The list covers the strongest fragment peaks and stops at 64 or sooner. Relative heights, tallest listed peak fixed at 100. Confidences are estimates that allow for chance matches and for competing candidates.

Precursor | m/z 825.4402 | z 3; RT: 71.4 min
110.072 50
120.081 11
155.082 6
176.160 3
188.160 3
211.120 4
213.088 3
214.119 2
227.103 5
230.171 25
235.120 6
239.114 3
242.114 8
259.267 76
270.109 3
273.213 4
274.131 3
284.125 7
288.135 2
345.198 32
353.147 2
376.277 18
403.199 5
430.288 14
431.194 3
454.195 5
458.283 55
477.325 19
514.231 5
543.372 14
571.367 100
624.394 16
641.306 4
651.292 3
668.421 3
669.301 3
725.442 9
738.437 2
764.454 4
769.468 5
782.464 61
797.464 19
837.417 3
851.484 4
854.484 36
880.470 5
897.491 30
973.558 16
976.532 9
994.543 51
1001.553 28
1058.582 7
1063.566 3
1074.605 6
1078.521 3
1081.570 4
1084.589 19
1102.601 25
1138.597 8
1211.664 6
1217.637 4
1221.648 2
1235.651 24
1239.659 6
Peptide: (+229.16)-DLLPEGFTHPGSPN(+0.98)GTFTK(+229.16)
Conf.: 0.99
Modifications: a TMT 6/10/11-plex tag on the N-terminus, deamidation on N14 and a TMT 6/10/11-plex tag on K19 | Mass error: +3.7 ppm | Intensity explained: 85% | Backbone bonds with an ion: 18 of 18 | Organism: Bacillus subtilis | Observed mass: 2473.299 Da
Peak identities: 376.277 (y1), 477.325 (y2), 624.394 (y3), 725.442 (y4), 782.464 (y5), 897.491 (y6), 994.543 (y7), 1081.570 (y8), 1138.597 (y9), 1235.651 (y10), 345.198 (b1), 458.283 (b2), 571.367 (b3), 668.421 (b4), 797.464 (b5), 854.484 (b6), 1001.553 (b7), 1102.601 (b8), 1239.659 (b9), 764.454 (y5-18), 880.470 (y6-17), 976.532 (y7-18), 1063.566 (y8-18), 1217.637 (y10-18), 1084.589 (b8-18), 1221.648 (b9-18), 430.288 (a2), 543.372 (a3), 769.468 (a5), 973.558 (a7), 1074.605 (a8), 1211.664 (a9), 155.082 (internal-PG), 211.120 (internal-TH-28), 213.088 (internal-PN(+0.98)), 227.103 (internal-PE), 235.120 (internal-HP), 239.114 (internal-TH), 242.114 (internal-PGS), 270.109 (internal-PN(+0.98)G), 284.125 (internal-PEG), 431.194 (internal-PEGF), 454.195 (internal-PGSPN(+0.98)), 669.301 (internal-PEGFTH), 110.072 (immonium H), 120.081 (immonium F), 230.171 (intact tag)

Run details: The sample was taken from Bacillus subtilis PY79. Conditions of this sample: strain: PY79; material: mature spores; extract: high pH reversed-phase peptide fraction; fraction: 4. Digestion: trypsin. These spectra were measured on Orbitrap Fusion.